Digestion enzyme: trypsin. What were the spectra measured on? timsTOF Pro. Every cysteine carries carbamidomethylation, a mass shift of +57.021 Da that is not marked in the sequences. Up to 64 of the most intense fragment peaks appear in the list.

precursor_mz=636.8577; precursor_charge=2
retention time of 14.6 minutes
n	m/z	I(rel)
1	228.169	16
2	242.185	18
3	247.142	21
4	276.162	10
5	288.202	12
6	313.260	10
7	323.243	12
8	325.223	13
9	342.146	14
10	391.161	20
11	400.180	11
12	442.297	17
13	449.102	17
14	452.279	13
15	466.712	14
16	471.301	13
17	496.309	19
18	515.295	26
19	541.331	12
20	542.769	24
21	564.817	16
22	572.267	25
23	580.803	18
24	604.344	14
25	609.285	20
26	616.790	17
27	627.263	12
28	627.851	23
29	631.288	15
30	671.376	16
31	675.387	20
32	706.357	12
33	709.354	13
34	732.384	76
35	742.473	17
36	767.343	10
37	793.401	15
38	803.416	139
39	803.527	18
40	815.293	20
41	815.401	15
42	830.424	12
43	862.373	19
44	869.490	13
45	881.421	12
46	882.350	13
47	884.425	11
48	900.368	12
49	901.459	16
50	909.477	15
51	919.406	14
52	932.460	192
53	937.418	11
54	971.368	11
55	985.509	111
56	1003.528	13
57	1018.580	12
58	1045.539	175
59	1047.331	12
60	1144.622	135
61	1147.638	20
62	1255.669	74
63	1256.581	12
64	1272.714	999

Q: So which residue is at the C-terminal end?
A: R, that is, arginine.

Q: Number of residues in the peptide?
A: Number of residues: 11.

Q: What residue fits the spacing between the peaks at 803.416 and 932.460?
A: Gap 129.044: glutamate (E), residue mass 129.043.

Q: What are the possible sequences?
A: KVIEAESLDLR, probability 99%

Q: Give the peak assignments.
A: 288.202 y2 +LR, 732.384 y6, 803.416 y7 +A, 932.460 y8 +E, 1045.539 y9 +I, 1144.622 y10 +V, 228.169 b2 +KV, 541.331 b5 +IEA, 985.509 b9, 323.243 b3-H2O, 452.279 b4-H2O, 313.260 a3, 627.851 parent-H2O++, 1272.714 parent

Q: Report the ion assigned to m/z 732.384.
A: For m/z 732.384, the assignment is y6: the last 6 residues (ESLDLR), charge 1+.